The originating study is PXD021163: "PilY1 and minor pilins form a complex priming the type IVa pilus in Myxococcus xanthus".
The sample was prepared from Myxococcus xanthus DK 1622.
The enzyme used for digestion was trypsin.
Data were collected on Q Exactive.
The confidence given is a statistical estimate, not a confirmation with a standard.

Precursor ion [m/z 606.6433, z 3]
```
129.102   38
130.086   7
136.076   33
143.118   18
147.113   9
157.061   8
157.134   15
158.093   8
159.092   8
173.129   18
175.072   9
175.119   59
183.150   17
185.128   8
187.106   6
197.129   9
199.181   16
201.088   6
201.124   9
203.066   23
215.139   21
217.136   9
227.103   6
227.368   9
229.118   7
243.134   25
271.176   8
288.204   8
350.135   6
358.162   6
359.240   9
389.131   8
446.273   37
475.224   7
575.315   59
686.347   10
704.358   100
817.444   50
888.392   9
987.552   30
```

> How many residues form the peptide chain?
17 residues in total.

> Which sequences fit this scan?
SDADLESLGLIEESALR (99%)

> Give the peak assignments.
704.358: y_6+; 575.315: y_5+; 175.119: y_1+; 817.444: y_7+; 446.273: y_4+; 987.552: y_9+; 243.134: LE internal; 203.066: b_2+; 215.139: LE-CO internal; 173.129: SL-CO internal; 157.134: AL-CO internal; 686.347: y_6-H2O+; 359.240: y_3+; 175.072: a_2+; 888.392: b_9+; 201.124: SL internal; 185.128: AL internal; 389.131: b_4+; 271.176: y_2-NH3+; 158.093: y_1-NH3+; 288.204: y_2+; 229.118: DL internal; 358.162: DLE internal

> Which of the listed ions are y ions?
y1, y2, y3, y4, y5, y6, y7 and y9.

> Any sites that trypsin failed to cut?
Missed cleavages: none.